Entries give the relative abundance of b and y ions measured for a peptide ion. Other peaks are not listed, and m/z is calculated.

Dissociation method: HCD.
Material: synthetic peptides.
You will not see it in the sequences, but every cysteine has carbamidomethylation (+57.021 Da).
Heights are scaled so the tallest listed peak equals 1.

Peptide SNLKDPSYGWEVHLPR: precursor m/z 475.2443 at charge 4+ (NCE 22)
202.08;0.20 b2
272.17;0.07 y2
311.20;0.05 y5++
315.17;0.04 b3
328.17;0.03 b6++
331.85;0.04 y8+++
371.69;0.08 b7++
375.72;0.04 y6++
385.26;0.05 y3
386.20;0.24 y9+++
447.56;0.09 y11+++
468.76;0.19 y7++
481.73;0.02 b9++
485.91;0.02 y12+++
497.27;1.00 y8++
522.31;0.08 y4
528.60;0.19 y13+++
558.29;0.13 b5
566.30;0.50 y14+++
578.80;0.90 y9++
604.31;0.13 y15+++
621.38;0.04 y5
622.31;0.08 y10++
655.34;0.05 b6
670.84;0.10 y11++
728.35;0.10 y12++
742.37;0.20 b7
750.43;0.04 y6

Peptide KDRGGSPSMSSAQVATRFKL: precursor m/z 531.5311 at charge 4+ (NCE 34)
132.10;0.72 y1
201.11;0.01 b6+++
244.13;0.06 b2
257.64;0.02 b5++
260.20;0.11 y2
301.16;0.11 b6++
332.71;0.02 y5++
349.68;0.24 b7++
368.23;0.12 y6++
393.20;0.53 b8++
400.23;0.03 b3
417.76;0.11 y7++
446.91;0.01 y12+++
458.72;0.29 b9++
481.79;0.10 y8++
502.23;0.31 b10++
508.27;0.19 y14+++
514.27;0.06 b5
517.31;0.16 y9++
545.75;0.35 b11++
556.29;0.06 y16+++
560.83;0.18 y10++
563.37;0.07 y4
572.95;0.03 b17+++
581.27;0.42 b12++
601.31;0.22 b6
604.34;0.74 y11++
645.30;0.41 b13++
664.41;0.40 y5
664.67;0.06 b19+++
665.67;0.07 y19+++
669.86;0.16 y12++
694.83;0.06 b14++
698.36;0.03 b7
713.38;0.13 y13++
735.45;1.00 y6
785.39;0.11 b8
834.52;0.51 y7
932.46;0.03 b18++
962.58;0.13 y8
1033.62;0.03 y9
1161.53;0.02 b12

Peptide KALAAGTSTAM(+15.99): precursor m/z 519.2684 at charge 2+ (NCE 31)
166.05;1.00 y1
200.14;0.03 b2
237.09;0.37 y2
313.22;0.07 b3
338.14;0.10 y3
384.26;0.15 b4
425.17;0.05 y4
455.30;0.16 b5
512.32;0.04 b6
583.24;0.07 y6
613.37;0.12 b7
654.28;0.05 y7
700.40;0.07 b8
725.31;0.02 y8
801.45;0.19 b9
872.48;0.39 b10

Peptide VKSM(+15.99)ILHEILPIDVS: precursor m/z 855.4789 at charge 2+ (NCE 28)
205.12;0.07 y2
228.17;0.06 b2
320.15;0.03 y3
462.24;0.01 b4
477.76;0.12 b8++
530.28;0.67 y5
534.30;0.20 b9++
575.32;0.03 b5
590.84;0.35 b10++
624.86;0.02 y11++
639.37;0.32 b11++
643.37;0.12 y6
688.41;0.05 b6
695.91;0.14 b12++
753.42;0.81 b13++
802.96;0.34 b14++
825.47;0.06 b7
954.51;0.10 b8
1022.55;0.03 y9
1067.59;0.25 b9
1135.64;0.01 y10
1180.68;1.00 b10
1390.81;0.04 b12
1482.79;0.02 y13
1505.84;0.07 b13